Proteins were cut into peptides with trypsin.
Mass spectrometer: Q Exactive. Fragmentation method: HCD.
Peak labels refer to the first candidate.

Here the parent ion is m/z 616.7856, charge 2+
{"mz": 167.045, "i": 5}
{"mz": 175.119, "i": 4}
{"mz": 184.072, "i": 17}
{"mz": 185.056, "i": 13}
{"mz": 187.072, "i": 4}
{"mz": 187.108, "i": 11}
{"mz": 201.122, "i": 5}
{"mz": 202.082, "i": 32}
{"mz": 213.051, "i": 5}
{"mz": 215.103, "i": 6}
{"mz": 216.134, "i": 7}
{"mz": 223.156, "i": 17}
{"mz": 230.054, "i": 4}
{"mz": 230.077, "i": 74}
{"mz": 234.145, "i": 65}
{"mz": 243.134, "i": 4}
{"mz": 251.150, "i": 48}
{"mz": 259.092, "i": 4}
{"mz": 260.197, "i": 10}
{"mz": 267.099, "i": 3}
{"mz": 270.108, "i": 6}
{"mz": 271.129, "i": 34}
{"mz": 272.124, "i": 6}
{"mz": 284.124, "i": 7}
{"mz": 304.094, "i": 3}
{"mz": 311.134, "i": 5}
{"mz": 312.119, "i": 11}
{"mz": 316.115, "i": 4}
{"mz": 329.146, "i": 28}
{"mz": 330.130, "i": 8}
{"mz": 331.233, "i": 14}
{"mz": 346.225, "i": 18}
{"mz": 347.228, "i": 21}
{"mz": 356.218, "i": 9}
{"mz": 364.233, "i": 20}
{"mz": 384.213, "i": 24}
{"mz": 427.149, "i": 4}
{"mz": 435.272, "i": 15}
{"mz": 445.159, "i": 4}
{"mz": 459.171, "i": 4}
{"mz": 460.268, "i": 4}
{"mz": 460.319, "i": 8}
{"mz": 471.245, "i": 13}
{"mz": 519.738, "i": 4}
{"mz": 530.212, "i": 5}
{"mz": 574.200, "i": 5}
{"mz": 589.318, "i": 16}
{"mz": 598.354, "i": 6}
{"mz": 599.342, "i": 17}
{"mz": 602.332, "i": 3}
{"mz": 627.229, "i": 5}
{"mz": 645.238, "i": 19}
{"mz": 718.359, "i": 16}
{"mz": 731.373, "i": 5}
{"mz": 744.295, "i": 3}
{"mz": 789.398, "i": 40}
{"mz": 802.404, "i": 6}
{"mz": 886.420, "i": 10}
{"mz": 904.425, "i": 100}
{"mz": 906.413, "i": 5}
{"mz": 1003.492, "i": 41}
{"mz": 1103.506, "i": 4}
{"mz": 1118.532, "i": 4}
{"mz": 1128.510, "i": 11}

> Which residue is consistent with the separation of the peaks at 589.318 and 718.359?
It works out to 129.041, which fits glutamate (E) (residue mass 129.043).

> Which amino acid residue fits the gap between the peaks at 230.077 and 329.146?
The peaks are 99.069 apart, matching valine (V) with residue mass 99.068.

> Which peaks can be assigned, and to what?
internal DA 187.072 | internal DV-CO 187.108 | a2 202.082 | b2-NH3 213.051 | internal DV 215.103 | b2 230.077 | internal EE 259.092 | y2 260.197 | b3-H2O 311.134 | b3-NH3 312.119 | internal DAE 316.115 | b3 329.146 | internal DVD 330.130 | y3 331.233 | b4-NH3 427.149 | internal DAEE 445.159 | internal AEEE 459.171 | y5 589.318 | b6-NH3 627.229 | y6 718.359 | y7 789.398 | y8-H2O 886.420 | y8 904.425 | y9 1003.492

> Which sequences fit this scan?
NDVDAEEEAIK - almost certain, 99%

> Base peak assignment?
For m/z 904.425, the assignment is y8: the last 8 residues (DAEEEAIK), charge 1+.

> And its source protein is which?
Ferritin/DPS domain-containing protein (aq_331, O66666), residues 86 to 96.

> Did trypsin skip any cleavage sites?
No site was missed.